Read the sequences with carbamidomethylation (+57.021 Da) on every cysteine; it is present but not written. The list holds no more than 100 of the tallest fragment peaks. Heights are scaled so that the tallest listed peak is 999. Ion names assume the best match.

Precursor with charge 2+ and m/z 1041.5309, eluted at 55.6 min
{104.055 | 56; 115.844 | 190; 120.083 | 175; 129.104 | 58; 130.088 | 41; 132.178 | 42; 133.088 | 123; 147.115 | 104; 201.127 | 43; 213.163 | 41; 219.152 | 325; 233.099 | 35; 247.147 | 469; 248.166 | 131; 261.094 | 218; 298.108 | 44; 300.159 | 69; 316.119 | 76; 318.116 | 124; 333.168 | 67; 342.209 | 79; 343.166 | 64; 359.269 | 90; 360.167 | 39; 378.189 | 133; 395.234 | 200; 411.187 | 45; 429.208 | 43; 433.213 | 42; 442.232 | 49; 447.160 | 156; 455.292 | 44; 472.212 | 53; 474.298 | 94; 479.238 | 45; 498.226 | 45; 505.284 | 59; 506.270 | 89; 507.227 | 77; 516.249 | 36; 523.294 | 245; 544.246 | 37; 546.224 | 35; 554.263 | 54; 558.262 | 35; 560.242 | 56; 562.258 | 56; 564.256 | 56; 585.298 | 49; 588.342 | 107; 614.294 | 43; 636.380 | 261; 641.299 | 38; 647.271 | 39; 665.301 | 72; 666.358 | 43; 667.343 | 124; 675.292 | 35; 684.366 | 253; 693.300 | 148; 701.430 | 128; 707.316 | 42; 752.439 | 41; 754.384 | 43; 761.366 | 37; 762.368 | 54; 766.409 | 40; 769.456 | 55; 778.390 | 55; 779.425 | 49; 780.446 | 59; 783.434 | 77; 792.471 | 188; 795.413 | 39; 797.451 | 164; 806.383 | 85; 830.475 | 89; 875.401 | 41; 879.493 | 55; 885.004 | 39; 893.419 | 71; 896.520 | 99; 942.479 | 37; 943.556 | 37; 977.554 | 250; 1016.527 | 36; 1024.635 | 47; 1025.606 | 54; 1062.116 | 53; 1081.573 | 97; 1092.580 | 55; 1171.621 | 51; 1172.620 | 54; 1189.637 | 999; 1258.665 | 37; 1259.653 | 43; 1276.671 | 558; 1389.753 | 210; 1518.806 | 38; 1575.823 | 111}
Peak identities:
- 147.115: y1
- 248.166: y2
- 395.234: y3
- 523.294: y4
- 636.380: y5
- 792.471: y7
- 977.554: y9
- 1092.580: y10
- 1189.637: y11
- 1276.671: y12
- 1389.753: y13
- 1518.806: y14
- 1575.823: y15
- 247.147: b2
- 378.189: b3
- 564.256: b5
- 693.300: b6
- 806.383: b7
- 893.419: b8
- 129.104: y1-H2O
- 130.088: y1-NH3
- 505.284: y4-H2O
- 506.270: y4-NH3
- 1171.621: y11-H2O
- 1172.620: y11-NH3
- 1258.665: y12-H2O
- 1259.653: y12-NH3
- 675.292: b6-H2O
- 875.401: b8-H2O
- 219.152: a2
- 665.301: a6
- 778.390: a7
- 201.127: internal-LS
- 213.163: internal-VI
- 233.099: internal-ME-CO
- 261.094: internal-ME
- 298.108: internal-EGE-H2O
- 300.159: internal-GEL
- 316.119: internal-EGE
- 318.116: internal-MEG
- 447.160: internal-MEGE
- 554.263: internal-PDGQGV
- 104.055: imm(M)
- 120.083: imm(F)
Proposed peptide: FVMEGELSPDGQGVIQFTK [0.99]
Matched intensity: 64%
Backbone bonds with an ion: 15 of 18
Source protein: Proline--tRNA ligase (proS, A0AAW8RAA0)
Organism: Carnobacterium divergens
Order not fixed by the main ion series: F1-V2, G11-Q12, G13-V14

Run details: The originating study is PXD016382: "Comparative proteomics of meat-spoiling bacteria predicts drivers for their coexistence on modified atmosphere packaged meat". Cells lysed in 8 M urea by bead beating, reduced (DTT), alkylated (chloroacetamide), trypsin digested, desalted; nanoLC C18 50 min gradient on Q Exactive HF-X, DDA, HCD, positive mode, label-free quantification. Experimental condition: material: bacterial cells; medium: meat simulation medium; time: exponential growth phase. Peptides were generated by digestion with trypsin. Mass spectrometer Q Exactive HF-X, fragmentation HCD.